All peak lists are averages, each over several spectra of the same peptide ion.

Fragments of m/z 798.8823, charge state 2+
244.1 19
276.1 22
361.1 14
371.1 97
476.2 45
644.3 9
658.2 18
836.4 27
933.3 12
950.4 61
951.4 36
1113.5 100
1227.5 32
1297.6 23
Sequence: DIAALYNC[Carbamidomethyl]EASLEK
Reliability: secure, 99%
Other contenders: none found
Modifications: carbamidomethylation on C8; Share of listed intensity explained: 86%; Cleavages seen: 7 of 13; Order not fixed by the main ion series: D1-A3, C8-A10, S11-L12, E13-K14
Ion assignments: 276.1 -> y2+; 371.1 -> b4+; 476.2 -> y4+; 658.2 -> y6-H2O+; 836.4 -> y7+; 933.3 -> y8-NH3+; 950.4 -> y8+; 951.4 -> y8+ iso1; 1113.5 -> y9+; 1297.6 -> y11+

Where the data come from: The sample originates from Zea mays. Fragment ions were generated by HCD. The fragment scans are low resolution (about ±0.5 m/z).